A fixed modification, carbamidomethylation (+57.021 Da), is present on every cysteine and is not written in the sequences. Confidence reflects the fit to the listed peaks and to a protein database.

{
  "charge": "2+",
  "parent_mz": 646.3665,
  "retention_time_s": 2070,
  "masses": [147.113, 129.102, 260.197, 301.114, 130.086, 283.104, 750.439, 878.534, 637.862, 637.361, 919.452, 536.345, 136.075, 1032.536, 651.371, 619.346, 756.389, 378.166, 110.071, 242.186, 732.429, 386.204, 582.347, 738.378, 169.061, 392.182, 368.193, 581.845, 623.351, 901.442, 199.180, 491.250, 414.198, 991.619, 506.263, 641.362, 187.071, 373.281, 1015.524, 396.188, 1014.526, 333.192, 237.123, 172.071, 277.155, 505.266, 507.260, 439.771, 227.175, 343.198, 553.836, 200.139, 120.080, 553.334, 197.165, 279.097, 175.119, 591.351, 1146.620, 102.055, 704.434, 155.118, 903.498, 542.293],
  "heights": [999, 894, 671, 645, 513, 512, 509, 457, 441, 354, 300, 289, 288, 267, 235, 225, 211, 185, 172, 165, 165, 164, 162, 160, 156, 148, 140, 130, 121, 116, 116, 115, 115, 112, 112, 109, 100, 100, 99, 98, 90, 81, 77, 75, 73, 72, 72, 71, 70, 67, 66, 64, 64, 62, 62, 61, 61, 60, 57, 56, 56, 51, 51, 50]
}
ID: EGNLKVDYLLK 0.99
Formula: C59H98N14O18
Monoisotopic mass: 1290.7184 Da
Share of listed intensity explained: 90%
Bond coverage: 10 of 10
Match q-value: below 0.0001
Fragment annotation:
147.113 y1
129.102 y1-H2O
260.197 y2
301.114 b3
130.086 y1-NH3
283.104 b3-H2O
750.439 y6
878.534 y7
637.862 precursor-H2O++ 13C
637.361 precursor-H2O++
919.452 b8
536.345 y4
136.075 imm(Y)
1032.536 b9
651.371 y5
756.389 b7
378.166 internal VDY
242.186 y2-H2O
732.429 y6-H2O
386.204 a4
582.347 y10++ 13C
738.378 b7-H2O
169.061 b2-H2O
392.182 internal DYL
581.845 y10++
623.351 b6-H2O
901.442 b8-H2O
199.180 internal LL-CO
491.250 internal VDYL
414.198 b4
991.619 y8
506.263 internal KVDY
641.362 b6
187.071 b2
373.281 y3
1015.524 b9-H2O 13C
396.188 b4-H2O
1014.526 b9-H2O
172.071 internal GN
277.155 internal YL
505.266 internal DYLL
439.771 y7++
227.175 internal LL
343.198 internal KVD
553.836 y9++ 13C
553.334 y9++
279.097 internal DY
102.055 a1
542.293 b5

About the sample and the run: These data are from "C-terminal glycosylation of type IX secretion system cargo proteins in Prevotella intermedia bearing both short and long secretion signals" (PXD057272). Organism: Prevotella intermedia ATCC 25611 = DSM 20706. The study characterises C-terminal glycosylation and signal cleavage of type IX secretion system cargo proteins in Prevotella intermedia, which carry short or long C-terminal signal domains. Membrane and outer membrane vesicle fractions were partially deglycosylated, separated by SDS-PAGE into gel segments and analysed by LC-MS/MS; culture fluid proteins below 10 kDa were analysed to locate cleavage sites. Sample conditions: strain: ATCC 25611; medium: brain-heart infusion and tryptic soy broth with hemin, vitamin K and cysteine; time: 24 h growth. The digesting enzyme was trypsin. Acquisition was done on Orbitrap Fusion Lumos.